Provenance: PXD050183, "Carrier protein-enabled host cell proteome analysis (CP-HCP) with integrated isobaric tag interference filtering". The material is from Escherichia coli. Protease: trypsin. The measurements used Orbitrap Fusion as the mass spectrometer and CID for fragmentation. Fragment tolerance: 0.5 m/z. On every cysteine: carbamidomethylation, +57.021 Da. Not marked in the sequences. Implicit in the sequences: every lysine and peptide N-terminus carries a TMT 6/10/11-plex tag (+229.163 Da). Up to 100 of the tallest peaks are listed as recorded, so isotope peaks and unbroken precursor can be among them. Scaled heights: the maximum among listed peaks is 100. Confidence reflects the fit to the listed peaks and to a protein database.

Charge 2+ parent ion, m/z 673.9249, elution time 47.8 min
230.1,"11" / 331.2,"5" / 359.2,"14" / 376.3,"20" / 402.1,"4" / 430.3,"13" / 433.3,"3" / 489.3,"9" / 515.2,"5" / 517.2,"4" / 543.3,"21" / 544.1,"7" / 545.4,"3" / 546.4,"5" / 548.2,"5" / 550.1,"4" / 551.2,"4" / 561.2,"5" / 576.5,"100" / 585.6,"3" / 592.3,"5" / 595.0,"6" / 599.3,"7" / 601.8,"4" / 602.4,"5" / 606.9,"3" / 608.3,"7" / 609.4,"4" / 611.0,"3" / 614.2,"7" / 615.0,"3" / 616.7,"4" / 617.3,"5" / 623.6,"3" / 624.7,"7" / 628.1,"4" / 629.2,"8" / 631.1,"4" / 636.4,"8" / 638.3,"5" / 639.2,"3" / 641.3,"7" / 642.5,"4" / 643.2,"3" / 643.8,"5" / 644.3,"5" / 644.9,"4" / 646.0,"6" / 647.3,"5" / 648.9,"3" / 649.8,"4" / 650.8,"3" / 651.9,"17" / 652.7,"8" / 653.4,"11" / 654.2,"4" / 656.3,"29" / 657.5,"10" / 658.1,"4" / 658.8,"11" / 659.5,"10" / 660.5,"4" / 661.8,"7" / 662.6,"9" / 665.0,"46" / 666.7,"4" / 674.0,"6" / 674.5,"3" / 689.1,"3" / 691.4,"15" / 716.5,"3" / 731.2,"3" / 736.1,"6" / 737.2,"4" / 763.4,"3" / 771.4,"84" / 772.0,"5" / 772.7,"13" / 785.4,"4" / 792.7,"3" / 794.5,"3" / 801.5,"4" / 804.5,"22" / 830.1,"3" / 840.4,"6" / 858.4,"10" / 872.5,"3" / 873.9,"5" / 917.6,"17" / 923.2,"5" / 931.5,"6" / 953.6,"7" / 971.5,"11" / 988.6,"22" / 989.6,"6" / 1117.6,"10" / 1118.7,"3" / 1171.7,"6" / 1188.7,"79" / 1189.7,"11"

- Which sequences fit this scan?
  EALLDSLK - 0.99

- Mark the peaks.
  331.2: a1, 359.2: b1, 376.3: y1, 402.1: a2, 430.3: b2, 489.3: y2, 543.3: b3, 576.5: y3, 638.3: b4-H2O, 656.3: b4, 657.5: b4 13C, 665.0: prec-H2O 2+, 691.4: y4, 771.4: b5, 804.5: y5, 840.4: b6-H2O, 858.4: b6, 917.6: y6, 953.6: b7-H2O, 971.5: b7, 988.6: y7, 989.6: y7 13C

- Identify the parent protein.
  Methylglyoxal reductase DkgA (dkgA, Q8XBT6), residues 87 to 94.